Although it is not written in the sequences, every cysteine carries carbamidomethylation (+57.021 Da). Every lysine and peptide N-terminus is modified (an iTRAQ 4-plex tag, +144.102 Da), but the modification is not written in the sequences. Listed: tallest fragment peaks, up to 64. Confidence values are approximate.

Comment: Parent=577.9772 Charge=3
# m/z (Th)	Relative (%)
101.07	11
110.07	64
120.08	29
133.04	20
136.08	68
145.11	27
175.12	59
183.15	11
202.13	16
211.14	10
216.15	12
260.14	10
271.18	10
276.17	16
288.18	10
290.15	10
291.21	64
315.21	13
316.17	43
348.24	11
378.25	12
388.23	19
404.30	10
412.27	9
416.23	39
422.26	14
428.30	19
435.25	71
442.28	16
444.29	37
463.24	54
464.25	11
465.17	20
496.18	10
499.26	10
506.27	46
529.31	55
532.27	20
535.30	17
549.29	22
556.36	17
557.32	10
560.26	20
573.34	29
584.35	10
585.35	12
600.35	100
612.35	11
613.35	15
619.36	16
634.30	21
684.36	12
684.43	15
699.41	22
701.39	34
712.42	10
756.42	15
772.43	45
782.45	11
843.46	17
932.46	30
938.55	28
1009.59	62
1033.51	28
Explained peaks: 600.35 (b5), 175.12 (y1), 529.31 (b4), 772.43 (y7), 416.23 (b3), 444.29 (y4), 701.39 (y6), 932.46 (y8), 573.34 (y5), 1033.51 (y9), 145.11 (cleaved tag), 699.41 (b6), 133.04 (immonium C(cam)), 388.23 (a3), 782.45 (b7-H2O), 101.07 (immonium Q), 260.14 (b1), 271.18 (y2-NH3)
Potential peptides:
- DGVLAVTCAQEGVIR | 0.99
Chemical formula: C70[13C]3H126N21[15N]O24S
Theoretical neutral mass: 1730.9107 Da
Explained intensity: 36%
Bond coverage: 11 of 14
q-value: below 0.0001
Neutral mass: 1730.910 Da
Order not shown by the fragments: G2-V3, G12-I14

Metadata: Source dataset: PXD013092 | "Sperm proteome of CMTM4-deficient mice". In terms of species, the sample is from Mus musculus. Sample details: material: sperm; itraq mix: Cmtm4 knockout and wild type. For digestion, trypsin was used. The mass spectrometer used for acquisition was Q Exactive.